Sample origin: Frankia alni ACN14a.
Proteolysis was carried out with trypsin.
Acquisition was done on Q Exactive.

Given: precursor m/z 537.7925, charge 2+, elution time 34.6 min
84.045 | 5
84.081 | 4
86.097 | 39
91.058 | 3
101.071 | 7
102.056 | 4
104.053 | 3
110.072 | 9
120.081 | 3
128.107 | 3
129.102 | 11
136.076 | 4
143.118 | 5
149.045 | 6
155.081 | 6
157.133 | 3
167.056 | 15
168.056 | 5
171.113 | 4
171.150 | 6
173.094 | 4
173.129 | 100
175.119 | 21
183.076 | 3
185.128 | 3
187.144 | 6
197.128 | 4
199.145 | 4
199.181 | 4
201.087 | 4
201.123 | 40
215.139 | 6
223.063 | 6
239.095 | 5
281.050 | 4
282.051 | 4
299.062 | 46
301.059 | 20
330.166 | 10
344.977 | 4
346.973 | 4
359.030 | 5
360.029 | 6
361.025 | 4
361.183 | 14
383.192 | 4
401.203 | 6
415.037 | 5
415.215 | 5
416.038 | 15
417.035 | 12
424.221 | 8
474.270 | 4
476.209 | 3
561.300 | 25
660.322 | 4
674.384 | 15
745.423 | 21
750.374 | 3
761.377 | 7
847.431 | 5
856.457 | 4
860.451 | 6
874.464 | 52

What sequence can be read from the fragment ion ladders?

At charge 2+, a precursor m/z of 537.7925 gives a neutral mass of 1073.570 Da.

Take water plus a proton (19.018) as the start and read the y series from the C-terminus:
y1 175.119: +156.101 = R
y ion 361.183: +186.064 = maybe W, or A + D, or E + G; order not shown
y ion 474.270: +113.087 = L/I
y ion 561.300: +87.030 = S
y ion 674.384: +113.084 = L/I
y ion 745.423: +71.039 = A
y ion 874.464: +129.041 = E
Spacing between the final y ion and MH+: 200.11 = maybe L/I + S, or T + V; order not shown

The b series goes from the N-terminus, and its starting value is a proton (1.007):
b2 201.123: +200.116 = maybe L/I + S, or T + V; order not shown
b3 330.166: +129.043 = E
b4 401.203: +71.037 = A

Partial sequence: {200.116}EALSL{186.064}R. Each L may be isoleucine.

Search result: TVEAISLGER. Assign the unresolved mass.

The gap of 200.116 is TV, calculated 200.116.
The gap of 186.064 is GE, calculated 186.064.
Calculated mass 1073.572 Da; observed 1073.570 Da.

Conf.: 99%
Peak assignments: E-H2O immonium 84.045; L/I immonium 86.097; E immonium 102.056; int. LG-CO 143.118; int. AI-CO 157.133; int. LG 171.113; int. EA-CO 173.094; a2 173.129; y1 175.119; int. EA-H2O 183.076; int. AI 185.128; int. EA 201.087; b2 201.123; b3 330.166; y3 361.183; b4-H2O 383.192; b4 401.203; y4 474.270; y5 561.300; y6 674.384; y7 745.423; y8-H2O 856.457; y8 874.464